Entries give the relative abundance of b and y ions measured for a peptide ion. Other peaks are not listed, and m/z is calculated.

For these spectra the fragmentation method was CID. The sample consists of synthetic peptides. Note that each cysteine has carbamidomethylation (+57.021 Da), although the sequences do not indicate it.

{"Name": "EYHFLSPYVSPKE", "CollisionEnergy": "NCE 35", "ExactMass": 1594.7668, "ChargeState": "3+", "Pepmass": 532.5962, "moz": [187.1077, 230.6237, 276.1554, 280.1579, 373.2082, 389.1819, 410.2160, 430.1721, 437.7083, 453.7320, 460.2402, 510.2740, 519.2400, 559.3086, 568.7742, 577.2405, 583.8082, 612.2902, 652.3377, 660.8166, 690.3246, 722.3719, 724.8641, 733.8694, 777.3566, 819.4247, 874.4094, 906.4567, 1019.5408, 1037.4727], "y": [2, 2, 5, 11, 18, 4, 100, 1, 21, 14, 70, 17, 28, 74, 41, 1, 2, 7, 2, 3, 9, 14, 26, 1, 37, 15, 1, 2, 10, 10], "assignment": ["y3++", "y4++", "y2+", "y5++", "y3+", "b6++", "y7++", "b3+", "b7++", "y8++", "y4+", "y9++", "b8++", "y5+", "b9++", "b4+", "y10++", "b10++", "y11++", "b11++", "b5+", "y6+", "b12++", "y12++", "b6+", "y7+", "b7+", "y8+", "y9+", "b8+"]}

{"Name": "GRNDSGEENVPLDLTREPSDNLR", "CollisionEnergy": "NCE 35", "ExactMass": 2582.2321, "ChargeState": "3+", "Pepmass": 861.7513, "moz": [288.2030, 328.1728, 402.2459, 443.1997, 480.1943, 493.7543, 517.2729, 530.2318, 587.2532, 600.8202, 604.3049, 658.3337, 701.3577, 714.8757, 716.2958, 748.8524, 763.4021, 799.3763, 812.9363, 830.4003, 845.3384, 869.9578, 877.4268, 934.4791, 941.9481, 959.3813, 990.4745, 999.0004, 1027.5111, 1033.9905, 1058.4497, 1071.0271, 1091.5040, 1128.5405, 1148.5254, 1185.5620, 1200.6332, 1205.0675, 1268.5865, 1383.6135, 1496.6976], "y": [2, 3, 48, 33, 4, 1, 2, 4, 3, 88, 2, 6, 48, 2, 14, 2, 28, 15, 14, 13, 19, 4, 8, 18, 25, 13, 3, 3, 12, 2, 24, 88, 100, 7, 11, 13, 5, 9, 3, 40, 2], "assignment": ["y2+", "b3+", "y3+", "b4+", "b9++", "y8++", "y4+", "b5+", "b6+", "y10++", "y5+", "y11++", "y6+", "y12++", "b7+", "b14++", "y13++", "b15++", "y14++", "y7+", "b8+", "y15++", "b16++", "y16++", "b17++", "b9+", "b18++", "y17++", "y18++", "b19++", "b10+", "y19++", "b20++", "y20++", "b21++", "y21++", "y10+", "b22++", "b12+", "b13+", "b14+"]}

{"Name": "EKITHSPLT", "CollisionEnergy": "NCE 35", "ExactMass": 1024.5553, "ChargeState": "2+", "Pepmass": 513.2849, "moz": [258.1448, 330.2024, 371.2289, 397.2138, 417.2344, 448.7636, 453.7558, 472.2766, 554.2933, 609.3355, 655.3409, 696.3675, 768.4250, 906.5043], "y": [4, 15, 12, 4, 23, 12, 100, 8, 12, 19, 15, 19, 27, 15], "assignment": ["b2+", "y3+", "b3+", "b7++", "y4+", "y8++", "b8++", "b4+", "y5+", "b5+", "y6+", "b6+", "y7+", "b8+"]}

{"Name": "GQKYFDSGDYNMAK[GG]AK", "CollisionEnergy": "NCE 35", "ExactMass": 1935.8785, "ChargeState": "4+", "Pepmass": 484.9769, "moz": [147.1128, 186.0873, 218.1499, 230.6475, 259.4743, 266.1661, 312.6606, 314.1823, 331.6863, 352.1711, 370.1741, 371.1782, 388.7078, 400.1889, 413.6901, 438.5312, 442.2009, 460.2878, 470.2395, 499.7143, 527.7529, 531.3250, 541.9084, 556.2637, 573.9193, 581.2460, 584.6068, 597.5983, 599.7797, 624.3140, 627.2930, 638.2675, 657.2932, 662.3654, 703.7877, 730.8274, 739.3409, 776.4083, 826.3730, 860.3752, 883.3945, 998.4214], "y": [3, 7, 11, 3, 3, 9, 7, 8, 8, 3, 19, 11, 9, 33, 13, 10, 12, 100, 39, 18, 14, 78, 8, 31, 16, 13, 35, 12, 31, 14, 7, 88, 23, 17, 16, 5, 13, 2, 1, 1, 2, 1], "assignment": ["y1+", "b2+", "y2+", "y3++", "y6+++", "y4++", "b5++", "b3+", "y5++", "y8+++", "b6++", "y9+++", "y6++", "y10+++", "b7++", "y11+++", "b8++", "y3+", "y7++", "b9++", "y8++", "y4+", "y13+++", "y9++", "b14+++", "b10++", "y14+++", "b15+++", "y10++", "b5+", "y15+++", "b11++", "y11++", "y5+", "b12++", "y12++", "b6+", "y6+", "b7+", "b14++", "b8+", "b9+"]}

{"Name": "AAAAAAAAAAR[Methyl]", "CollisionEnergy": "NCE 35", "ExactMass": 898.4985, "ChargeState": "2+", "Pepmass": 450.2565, "moz": [143.0815, 189.1346, 214.1186, 260.1717, 285.1557, 331.2088, 343.7008, 356.1928, 379.2194, 402.2459, 414.7379, 427.2299, 473.2831, 498.2671, 544.3202, 569.3042, 615.3573, 640.3413, 686.3944, 711.3784, 757.4315], "y": [6, 16, 18, 68, 37, 89, 2, 73, 29, 100, 2, 90, 100, 86, 97, 74, 63, 59, 21, 22, 17], "assignment": ["b2+", "y1+", "b3+", "y2+", "b4+", "y3+", "y8++", "b5+", "y9++", "y4+", "y10++", "b6+", "y5+", "b7+", "y6+", "b8+", "y7+", "b9+", "y8+", "b10+", "y9+"]}

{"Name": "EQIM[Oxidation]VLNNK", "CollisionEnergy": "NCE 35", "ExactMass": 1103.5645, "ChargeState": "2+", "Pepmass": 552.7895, "moz": [258.1085, 261.1557, 371.1925, 375.1987, 424.2390, 488.2827, 518.2279, 587.3511, 617.2963, 730.3804, 734.3865, 844.4233, 847.4706], "y": [4, 27, 2, 100, 31, 82, 4, 44, 4, 13, 40, 4, 24], "assignment": ["b2+", "y2+", "b3+", "y3+", "y7++", "y4+", "b4+", "y5+", "b5+", "b6+", "y6+", "b7+", "y7+"]}

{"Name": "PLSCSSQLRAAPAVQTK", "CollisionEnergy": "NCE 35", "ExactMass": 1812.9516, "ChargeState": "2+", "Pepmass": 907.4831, "moz": [298.1761, 376.2191, 475.2875, 515.2609, 546.3246, 550.7795, 586.2980, 634.8244, 643.3774, 670.3430, 678.8834, 714.4145, 719.8772, 758.8987, 760.3294, 783.9065, 785.4516, 802.4147, 834.4303, 858.9567, 873.4135, 941.5527, 1029.5146, 1054.6367, 1100.5518, 1171.5889, 1182.6953, 1268.6416, 1269.7274, 1339.6787, 1356.7594, 1438.7471, 1516.7900, 1566.8057, 1603.8220, 1667.8534], "y": [1, 5, 5, 3, 2, 1, 3, 4, 44, 10, 1, 8, 10, 5, 11, 14, 7, 28, 10, 7, 3, 9, 11, 7, 10, 100, 2, 3, 6, 15, 6, 39, 1, 14, 3, 2], "assignment": ["b3+", "y3+", "y4+", "b9++", "y5+", "b10++", "b11++", "b12++", "y6+", "b13++", "y13++", "y7+", "b14++", "y14++", "b7+", "b15++", "y8+", "y15++", "b16++", "y16++", "b8+", "y9+", "b9+", "y10+", "b10+", "b11+", "y11+", "b12+", "y12+", "b13+", "y13+", "b14+", "y14+", "b15+", "y15+", "b16+"]}

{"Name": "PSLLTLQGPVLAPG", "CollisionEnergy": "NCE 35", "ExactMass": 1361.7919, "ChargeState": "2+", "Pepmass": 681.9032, "moz": [244.1292, 298.1761, 357.2133, 411.2602, 456.2816, 512.3079, 553.3344, 610.3559, 625.3920, 738.4145, 753.4505, 810.4720, 851.4985, 952.5462, 1006.5931, 1065.6302, 1119.6772, 1190.7144], "y": [6, 2, 1, 4, 2, 4, 5, 38, 16, 9, 34, 5, 6, 4, 8, 1, 19, 100], "assignment": ["y3+", "b3+", "y4+", "b4+", "y5+", "b5+", "y6+", "y7+", "b6+", "y8+", "b7+", "b8+", "y9+", "y10+", "b10+", "y11+", "b11+", "b12+"]}

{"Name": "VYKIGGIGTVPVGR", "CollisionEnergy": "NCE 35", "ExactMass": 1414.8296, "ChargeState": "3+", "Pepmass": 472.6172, "moz": [175.1190, 214.6344, 232.1404, 263.1390, 264.1686, 314.6925, 331.2088, 343.2032, 366.2262, 391.2340, 394.7369, 399.7452, 428.2616, 445.2607, 456.7667, 494.7949, 504.3181, 513.3087, 527.3300, 543.3213, 577.3562, 621.3663, 628.3777, 658.8879, 685.3992, 731.4450, 788.4665, 889.5142, 988.5826], "y": [2, 14, 2, 3, 3, 2, 3, 2, 1, 4, 1, 1, 100, 7, 2, 14, 3, 1, 5, 1, 9, 10, 2, 5, 2, 4, 1, 3, 3], "assignment": ["y1+", "y4++", "y2+", "b2+", "y5++", "y6++", "y3+", "y7++", "b7++", "b3+", "b8++", "y8++", "y4+", "b9++", "y10++", "b10++", "b4+", "y11++", "y5+", "b11++", "y12++", "b13++", "y6+", "y13++", "y7+", "b7+", "b8+", "b9+", "b10+"]}

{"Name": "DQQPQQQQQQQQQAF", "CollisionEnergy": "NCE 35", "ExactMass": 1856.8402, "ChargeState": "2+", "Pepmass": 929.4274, "moz": [365.1819, 372.1514, 493.2405, 597.2627, 621.2991, 725.3213, 749.3577, 853.3799, 877.4163, 981.4385, 1005.4749, 1109.4971, 1133.5334, 1237.5557, 1261.5920, 1365.6141, 1486.7034, 1493.6727], "y": [9, 50, 41, 36, 36, 82, 32, 95, 73, 77, 82, 68, 64, 91, 23, 59, 100, 73], "assignment": ["y3+", "b3+", "y4+", "b5+", "y5+", "b6+", "y6+", "b7+", "y7+", "b8+", "y8+", "b9+", "y9+", "b10+", "y10+", "b11+", "y12+", "b12+"]}

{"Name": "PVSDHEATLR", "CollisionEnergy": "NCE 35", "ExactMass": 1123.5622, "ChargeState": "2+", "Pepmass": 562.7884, "moz": [175.1190, 197.1284, 284.1605, 288.2030, 333.1481, 363.6983, 389.2507, 399.1874, 419.1905, 421.2118, 460.2878, 464.7278, 475.7325, 514.2620, 536.2463, 589.3304, 665.2889, 726.3893, 736.3260, 837.3737, 841.4163, 928.4483, 950.4578, 1027.5167], "y": [2, 9, 5, 2, 1, 14, 7, 25, 2, 3, 27, 100, 5, 46, 43, 20, 14, 49, 11, 2, 13, 85, 6, 4], "assignment": ["y1+", "b2+", "b3+", "y2+", "b6++", "y6++", "y3+", "b4+", "b8++", "y7++", "y4+", "y8++", "b9++", "y9++", "b5+", "y5+", "b6+", "y6+", "b7+", "b8+", "y7+", "y8+", "b9+", "y9+"]}

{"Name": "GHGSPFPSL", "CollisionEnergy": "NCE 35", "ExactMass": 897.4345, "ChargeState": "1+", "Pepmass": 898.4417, "moz": [316.1867, 339.1411, 436.1939, 463.2551, 560.3079, 583.2623, 647.3399, 680.3151, 704.3614, 767.3471, 841.4203], "y": [68, 8, 3, 10, 86, 100, 16, 6, 28, 25, 7], "assignment": ["y3+", "b4+", "b5+", "y4+", "y5+", "b6+", "y6+", "b7+", "y7+", "b8+", "y8+"]}